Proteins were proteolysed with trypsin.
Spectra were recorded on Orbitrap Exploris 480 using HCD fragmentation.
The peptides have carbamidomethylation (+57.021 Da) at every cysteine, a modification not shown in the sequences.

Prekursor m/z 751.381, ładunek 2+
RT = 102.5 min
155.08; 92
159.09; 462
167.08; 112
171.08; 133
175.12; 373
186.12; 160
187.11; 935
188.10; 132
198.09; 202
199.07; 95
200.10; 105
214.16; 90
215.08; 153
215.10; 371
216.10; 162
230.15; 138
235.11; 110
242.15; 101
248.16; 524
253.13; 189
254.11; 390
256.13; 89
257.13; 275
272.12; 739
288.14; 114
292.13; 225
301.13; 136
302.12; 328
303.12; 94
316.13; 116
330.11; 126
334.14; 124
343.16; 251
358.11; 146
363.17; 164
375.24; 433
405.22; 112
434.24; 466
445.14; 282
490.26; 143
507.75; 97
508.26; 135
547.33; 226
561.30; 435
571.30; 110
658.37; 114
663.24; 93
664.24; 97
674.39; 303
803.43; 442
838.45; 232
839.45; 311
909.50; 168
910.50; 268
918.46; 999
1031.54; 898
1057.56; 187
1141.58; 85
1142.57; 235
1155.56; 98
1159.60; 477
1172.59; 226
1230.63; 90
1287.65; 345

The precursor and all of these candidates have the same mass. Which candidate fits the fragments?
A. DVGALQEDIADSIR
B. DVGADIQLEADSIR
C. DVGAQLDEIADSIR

Answer: C
Matched b and y ions: 12 for A, 11 for B and 14 for C.

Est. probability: 99%
Interpreted peaks: 175.12 -> y1, 187.11 -> a2, 200.10 -> internal AQ, 214.16 -> internal QL-CO, 215.10 -> b2, 242.15 -> internal QL, 254.11 -> b3-H2O, 257.13 -> internal GAQ, 272.12 -> b3, 343.16 -> b4, 375.24 -> y3, 490.26 -> y4, 561.30 -> y5, 571.30 -> y10-H2O^2, 674.39 -> y6, 803.43 -> y7, 918.46 -> y8, 1031.54 -> y9, 1141.58 -> y10-H2O, 1142.57 -> y10-NH3, 1159.60 -> y10, 1230.63 -> y11, 1287.65 -> y12